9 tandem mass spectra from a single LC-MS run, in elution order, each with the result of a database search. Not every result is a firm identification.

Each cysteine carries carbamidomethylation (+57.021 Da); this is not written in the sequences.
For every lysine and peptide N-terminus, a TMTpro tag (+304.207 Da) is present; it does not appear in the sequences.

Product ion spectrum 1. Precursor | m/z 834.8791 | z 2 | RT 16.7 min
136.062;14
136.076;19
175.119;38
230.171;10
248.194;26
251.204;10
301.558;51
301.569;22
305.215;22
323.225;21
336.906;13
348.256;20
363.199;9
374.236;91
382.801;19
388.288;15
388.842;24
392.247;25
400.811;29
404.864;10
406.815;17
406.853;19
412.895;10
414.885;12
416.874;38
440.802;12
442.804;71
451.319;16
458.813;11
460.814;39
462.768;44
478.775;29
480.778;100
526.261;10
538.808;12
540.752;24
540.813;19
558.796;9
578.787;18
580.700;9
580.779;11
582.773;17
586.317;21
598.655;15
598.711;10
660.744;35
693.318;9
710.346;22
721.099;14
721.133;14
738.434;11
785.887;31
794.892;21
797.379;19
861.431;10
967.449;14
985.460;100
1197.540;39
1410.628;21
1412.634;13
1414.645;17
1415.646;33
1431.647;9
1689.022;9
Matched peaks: 175.119 is y(1) +R; 363.199 is y(3) +ST; 526.261 is y(4) +Y; 710.346 is y(6) +PS; 797.379 is y(7) +S; 985.460 is y(9) +ST; 1197.540 is y(11) +PD; 693.318 is y(6)-NH3; 967.449 is y(9)-H2O; 586.317 is b(3)-H3PO4; 861.431 is b(6)-H3PO4; 785.887 is precursor-H3PO4++; 136.076 is imm Y; 305.215 is whole tag
What it could be:
- S[Phospho]PDSTSPSYSTR | 0.99
Precursor error: +4.3 ppm

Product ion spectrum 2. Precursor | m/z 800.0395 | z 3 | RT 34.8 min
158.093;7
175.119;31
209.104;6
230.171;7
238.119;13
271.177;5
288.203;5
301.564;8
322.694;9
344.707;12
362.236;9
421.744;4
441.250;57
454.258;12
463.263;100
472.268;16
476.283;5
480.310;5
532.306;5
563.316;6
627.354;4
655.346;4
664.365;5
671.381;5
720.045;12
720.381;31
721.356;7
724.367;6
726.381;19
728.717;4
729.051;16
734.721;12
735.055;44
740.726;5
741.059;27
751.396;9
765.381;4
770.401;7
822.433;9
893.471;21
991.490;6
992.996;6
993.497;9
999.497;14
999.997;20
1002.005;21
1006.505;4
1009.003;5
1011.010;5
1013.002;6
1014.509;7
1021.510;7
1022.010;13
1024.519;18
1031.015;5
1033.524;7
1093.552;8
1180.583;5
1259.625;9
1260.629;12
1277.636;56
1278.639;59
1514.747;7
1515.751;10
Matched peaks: 175.119 is y(1) +R; 288.203 is y(2) +L; 476.283 is y(4) +ST; 563.316 is y(5) +S; 664.365 is y(6) +T; 751.396 is y(7) +S; 822.433 is y(8) +A; 893.471 is y(9) +A; 1093.552 is y(11) +AE; 1180.583 is y(12) +S; 1277.636 is y(13) +P; 362.236 is b(1) +G; 158.093 is y(1)-NH3; 271.177 is y(2)-NH3; 1259.625 is y(13)-H2O; 1514.747 is y(16)-H3PO4; 532.306 is b(3)-H3PO4; 344.707 is b(4)-H3PO4++; 421.744 is b(6)-H3PO4++; 1260.629 is y(13)-H2O iso1; 1278.639 is y(13) iso1; 1515.751 is y(16)-H3PO4 iso1
What it could be:
- GTS[Phospho]RPGT[Phospho]PSAEAASTSSTLR | 0.70
- GT[Phospho]SRPGT[Phospho]PSAEAASTSSTLR | 0.25

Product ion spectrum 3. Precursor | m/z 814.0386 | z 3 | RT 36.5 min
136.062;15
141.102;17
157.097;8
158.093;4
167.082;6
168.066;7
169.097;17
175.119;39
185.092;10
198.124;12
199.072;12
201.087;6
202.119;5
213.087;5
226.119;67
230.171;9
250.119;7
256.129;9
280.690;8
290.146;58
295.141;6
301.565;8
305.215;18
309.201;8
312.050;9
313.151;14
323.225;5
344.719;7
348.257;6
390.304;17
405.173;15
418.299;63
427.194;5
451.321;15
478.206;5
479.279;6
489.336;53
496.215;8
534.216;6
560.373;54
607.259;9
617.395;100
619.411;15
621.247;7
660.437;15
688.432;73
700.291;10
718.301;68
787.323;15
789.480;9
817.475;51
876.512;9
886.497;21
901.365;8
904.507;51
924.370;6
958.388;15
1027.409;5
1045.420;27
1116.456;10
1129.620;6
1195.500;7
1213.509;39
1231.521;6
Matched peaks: 175.119 is y(1) +R; 290.146 is y(2) +D; 405.173 is y(3) +D; 534.216 is y(4) +E; 621.247 is y(5) +S; 718.301 is y(6) +P; 418.299 is b(1) +L; 489.336 is b(2) +A; 560.373 is b(3) +A; 617.395 is b(4) +G; 688.432 is b(5) +A; 817.475 is b(6) +E; 904.507 is b(7) +S; 1129.620 is b(9) +PQ; 158.093 is y(1)-NH3; 700.291 is y(6)-H2O; 787.323 is y(7)-H3PO4; 901.365 is y(8)-H3PO4; 958.388 is y(9)-H3PO4; 1045.420 is y(10)-H3PO4; 1116.456 is y(11)-H3PO4; 1213.509 is y(12)-H3PO4; 607.259 is y(12)-H3PO4++; 886.497 is b(7)-H2O; 390.304 is a(1); 660.437 is a(5); 789.480 is a(6); 876.512 is a(7); 141.102 is int. PA-CO; 157.097 is int. SP-CO; 167.082 is int. SP-H2O; 169.097 is int. PA; 185.092 is int. SP; 198.124 is int. PQ-CO; 201.087 is int. AE; 226.119 is int. PQ; 256.129 is int. PAS; 295.141 is int. SPQ-H2O; 313.151 is int. SPQ; 427.194 is int. PASGN; 305.215 is whole tag
What it could be:
- LAAGAESPQPASGNS[Phospho]PSEDDR | 0.99
Precursor error: +2.6 ppm

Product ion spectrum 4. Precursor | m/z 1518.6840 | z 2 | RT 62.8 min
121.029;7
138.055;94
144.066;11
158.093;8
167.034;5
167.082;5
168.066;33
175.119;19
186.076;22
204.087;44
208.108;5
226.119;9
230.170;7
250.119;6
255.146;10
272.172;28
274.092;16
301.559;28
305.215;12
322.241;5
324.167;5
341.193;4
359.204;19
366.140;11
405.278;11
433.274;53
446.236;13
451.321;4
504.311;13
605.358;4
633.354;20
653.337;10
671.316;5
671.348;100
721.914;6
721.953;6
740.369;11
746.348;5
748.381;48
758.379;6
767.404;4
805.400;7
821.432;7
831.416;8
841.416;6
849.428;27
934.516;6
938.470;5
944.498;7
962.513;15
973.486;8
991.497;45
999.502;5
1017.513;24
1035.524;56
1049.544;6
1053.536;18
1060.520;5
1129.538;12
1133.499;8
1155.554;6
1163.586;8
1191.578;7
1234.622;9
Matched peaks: 175.119 is y(1) +R; 272.172 is y(2) +P; 359.204 is y(3) +S; 446.236 is y(4) +S; 671.348 is y(6) +PQ; 1133.499 is y(10); 433.274 is b(1) +Q; 504.311 is b(2) +A; 633.354 is b(3) +E; 748.381 is b(4) +D; 849.428 is b(5) +T; 962.513 is b(6) +I; 1049.544 is b(7) +S; 1163.586 is b(8) +N; 1234.622 is b(9) +A; 158.093 is y(1)-NH3; 255.146 is y(2)-NH3; 341.193 is y(3)-H2O; 653.337 is y(6)-H2O; 740.369 is y(7)-H3PO4; 841.416 is y(8)-H3PO4; 938.470 is y(9)-H3PO4; 1035.524 is y(10)-H3PO4; 831.416 is b(5)-H2O; 944.498 is b(6)-H2O; 405.278 is a(1); 605.358 is a(3); 821.432 is a(5); 934.516 is a(6); 226.119 is int. PQ; 305.215 is whole tag
What it could be:
- QAEDTISNASSQLSS[Phospho]PPTS[Phospho]PQSSPR | 0.50
- QAEDTISNAS[Phospho]SQLSSPPTS[Phospho]PQSSPR | 0.15
- QAEDTISNASS[Phospho]QLSSPPTS[Phospho]PQSSPR | 0.10
- QAEDTISNASSQLSS[Phospho]PPT[Phospho]SPQSSPR | 0.10

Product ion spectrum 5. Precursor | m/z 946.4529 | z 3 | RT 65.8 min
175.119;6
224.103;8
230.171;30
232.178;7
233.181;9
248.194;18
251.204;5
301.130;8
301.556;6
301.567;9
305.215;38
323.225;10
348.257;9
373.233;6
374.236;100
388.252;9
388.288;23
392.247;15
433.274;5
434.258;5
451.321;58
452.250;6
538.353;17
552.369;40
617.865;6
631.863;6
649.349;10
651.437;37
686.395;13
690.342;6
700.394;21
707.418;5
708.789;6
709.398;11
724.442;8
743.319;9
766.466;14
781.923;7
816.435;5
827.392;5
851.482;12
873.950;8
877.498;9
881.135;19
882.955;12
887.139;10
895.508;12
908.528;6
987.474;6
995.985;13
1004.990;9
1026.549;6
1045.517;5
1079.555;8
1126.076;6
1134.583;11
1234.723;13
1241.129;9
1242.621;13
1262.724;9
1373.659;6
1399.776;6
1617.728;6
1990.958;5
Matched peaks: 451.321 is y(1) +K; 552.369 is y(2) +T; 651.437 is y(3) +V; 766.466 is y(4) +D; 895.508 is y(5) +E; 877.498 is y(5)-H2O; 1079.555 is y(7)-H3PO4; 1242.621 is y(8)-H3PO4; 690.342 is y(9)-H3PO4++; 1134.583 is y(18)-H3PO4++; 724.442 is b(4)-H3PO4; 908.528 is b(6)-H3PO4; 1262.724 is b(10)-H3PO4; 631.863 is b(10)-H3PO4++; 1399.776 is b(11)-H3PO4; 700.394 is b(11)-H3PO4++; 781.923 is b(12)-H3PO4++; 305.215 is whole tag
What it could be:
- S[Phospho]PPRPSPGSLHYS[Phospho]DEDVTK | 0.80
- SPPRPS[Phospho]PGSLHYS[Phospho]DEDVTK | 0.15

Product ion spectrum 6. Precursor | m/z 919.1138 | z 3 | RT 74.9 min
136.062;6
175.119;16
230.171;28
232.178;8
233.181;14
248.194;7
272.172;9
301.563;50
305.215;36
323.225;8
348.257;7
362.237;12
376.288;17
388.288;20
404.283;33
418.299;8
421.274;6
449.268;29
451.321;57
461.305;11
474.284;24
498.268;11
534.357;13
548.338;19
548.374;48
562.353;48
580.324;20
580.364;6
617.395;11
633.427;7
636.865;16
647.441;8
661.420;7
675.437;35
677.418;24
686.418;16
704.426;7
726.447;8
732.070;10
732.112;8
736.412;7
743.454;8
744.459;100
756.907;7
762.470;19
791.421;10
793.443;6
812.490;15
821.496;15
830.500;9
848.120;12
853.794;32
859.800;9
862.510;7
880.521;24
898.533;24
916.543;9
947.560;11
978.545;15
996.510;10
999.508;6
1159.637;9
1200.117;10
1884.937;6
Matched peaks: 451.321 is y(1) +K; 580.364 is y(2) +E; 677.418 is y(3) +P; 947.560 is y(5) +RN; 474.284 is y(5)++; 1159.637 is y(7) +PD; 580.324 is y(7)++; 636.865 is y(8)++ +L; 362.237 is b(1) +G; 449.268 is b(2) +S; 562.353 is b(3) +L; 675.437 is b(4) +I; 762.470 is b(5) +S; 978.545 is b(7) +TD; 756.907 is y(11)-H3PO4++; 744.459 is b(5)-H2O; 421.274 is a(2); 534.357 is a(3); 647.441 is a(4); 305.215 is whole tag
What it could be:
- GSLISTDS[Phospho]GNS[Phospho]LPDRNPEK | 0.98
Precursor error: +2.6 ppm

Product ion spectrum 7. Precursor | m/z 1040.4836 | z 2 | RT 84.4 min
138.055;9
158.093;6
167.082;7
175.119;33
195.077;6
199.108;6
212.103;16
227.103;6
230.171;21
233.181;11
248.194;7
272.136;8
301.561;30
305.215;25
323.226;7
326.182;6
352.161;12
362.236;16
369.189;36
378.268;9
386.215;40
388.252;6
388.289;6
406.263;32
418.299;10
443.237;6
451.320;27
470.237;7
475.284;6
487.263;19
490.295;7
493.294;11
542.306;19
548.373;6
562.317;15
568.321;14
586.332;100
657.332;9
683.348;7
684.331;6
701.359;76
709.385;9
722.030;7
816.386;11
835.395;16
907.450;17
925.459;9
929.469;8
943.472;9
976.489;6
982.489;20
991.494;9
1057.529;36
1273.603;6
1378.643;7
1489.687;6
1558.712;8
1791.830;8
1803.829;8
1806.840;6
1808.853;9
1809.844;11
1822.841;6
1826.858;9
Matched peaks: 175.119 is y(1) +R; 386.215 is y(3) +PN; 487.263 is y(4) +T; 586.332 is y(5) +V; 701.359 is y(6) +D; 816.386 is y(7) +D; 929.469 is y(8) +L; 1057.529 is y(9) +Q; 1273.603 is y(11) +TD; 406.263 is b(1) +T; 493.294 is b(2) +S; 158.093 is y(1)-NH3; 272.136 is y(2)-NH3; 369.189 is y(3)-NH3; 470.237 is y(4)-NH3; 568.321 is y(5)-H2O; 683.348 is y(6)-H2O; 684.331 is y(6)-NH3; 1489.687 is y(13)-H3PO4; 475.284 is b(2)-H2O; 562.317 is b(3)-H3PO4; 709.385 is b(4)-H3PO4; 925.459 is b(6)-H3PO4; 378.268 is a(1); 991.494 is precursor-H3PO4++; 199.108 is int. TP; 212.103 is int. PN; 305.215 is whole tag
What it could be:
- TSS[Phospho]FTDQLDDVTPNR | 0.95
Precursor error: +2.1 ppm

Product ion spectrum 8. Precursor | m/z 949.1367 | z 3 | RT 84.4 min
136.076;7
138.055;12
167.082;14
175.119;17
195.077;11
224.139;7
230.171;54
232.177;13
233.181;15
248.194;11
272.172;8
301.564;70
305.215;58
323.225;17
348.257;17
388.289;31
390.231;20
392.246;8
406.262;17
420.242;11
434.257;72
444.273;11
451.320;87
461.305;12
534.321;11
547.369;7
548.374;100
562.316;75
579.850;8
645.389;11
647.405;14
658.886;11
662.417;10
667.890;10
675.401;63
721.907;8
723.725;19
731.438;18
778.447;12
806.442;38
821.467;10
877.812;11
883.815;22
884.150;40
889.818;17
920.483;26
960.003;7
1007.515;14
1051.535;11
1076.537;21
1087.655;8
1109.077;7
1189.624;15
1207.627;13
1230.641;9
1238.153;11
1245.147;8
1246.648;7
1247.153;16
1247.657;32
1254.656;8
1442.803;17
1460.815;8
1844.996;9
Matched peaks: 451.320 is y(1) +K; 548.374 is y(2) +P; 662.417 is y(3) +N; 434.257 is b(1) +E; 562.316 is b(2) +Q; 675.401 is b(3) +L; 806.442 is b(4) +M; 920.483 is b(5) +N; 1007.515 is b(6) +S; 645.389 is y(3)-NH3; 731.438 is y(4)-H3PO4; 444.273 is y(5)-H3PO4++; 1087.655 is y(7)-H3PO4; 579.850 is y(8)-H3PO4++; 658.886 is y(10)-H3PO4++; 1460.815 is y(12)-H3PO4; 1076.537 is b(7)-H3PO4; 1189.624 is b(8)-H3PO4; 1246.648 is b(9)-H3PO4; 960.003 is b(16)-H3PO4++; 406.262 is a(1); 534.321 is a(2); 647.405 is a(3); 778.447 is a(4); 305.215 is whole tag
What it could be:
- EQLMNSS[Phospho]LGSGTASLRS[Phospho]NPK | 0.75
- EQLMNSSLGS[Phospho]GTASLRS[Phospho]NPK | 0.15

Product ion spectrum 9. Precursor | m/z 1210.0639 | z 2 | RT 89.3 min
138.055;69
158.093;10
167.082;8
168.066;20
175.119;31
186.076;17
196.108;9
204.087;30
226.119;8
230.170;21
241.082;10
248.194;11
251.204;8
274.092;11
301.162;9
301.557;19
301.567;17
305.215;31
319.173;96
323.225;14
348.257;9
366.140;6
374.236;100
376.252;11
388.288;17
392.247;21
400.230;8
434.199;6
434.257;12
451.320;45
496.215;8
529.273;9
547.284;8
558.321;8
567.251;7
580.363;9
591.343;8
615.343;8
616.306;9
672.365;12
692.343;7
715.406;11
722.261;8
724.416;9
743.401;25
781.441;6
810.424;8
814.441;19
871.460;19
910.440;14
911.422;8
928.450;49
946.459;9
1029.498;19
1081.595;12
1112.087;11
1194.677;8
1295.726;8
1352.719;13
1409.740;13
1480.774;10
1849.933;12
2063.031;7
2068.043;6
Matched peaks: 175.119 is y(1) +R; 319.173 is y(3) +GS; 434.199 is y(4) +D; 547.284 is y(5) +L; 158.093 is y(1)-NH3; 301.162 is y(3)-H2O; 529.273 is y(5)-H2O; 616.306 is y(6)-H3PO4; 928.450 is y(9)-H3PO4; 1029.498 is y(10)-H3PO4; 1352.719 is y(13)-H3PO4; 1409.740 is y(14)-H3PO4; 1480.774 is y(15)-H3PO4; 1849.933 is y(20)-H3PO4; 558.321 is b(3)-H3PO4; 615.343 is b(4)-H3PO4; 672.365 is b(5)-H3PO4; 743.401 is b(6)-H3PO4; 814.441 is b(7)-H3PO4; 871.460 is b(8)-H3PO4; 1081.595 is b(10)-H3PO4; 1194.677 is b(11)-H3PO4; 1295.726 is b(12)-H3PO4; 226.119 is int. AGP; 305.215 is whole tag
What it could be:
- S[Phospho]PSGGAAGPLLTPSQS[Phospho]LDGSR | 0.75
- SPS[Phospho]GGAAGPLLTPSQS[Phospho]LDGSR | 0.15

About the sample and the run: Sample organism: Mus musculus. The sample: material: brain. Digestion was done with trypsin. Instrument: Q Exactive HF; fragmentation: HCD.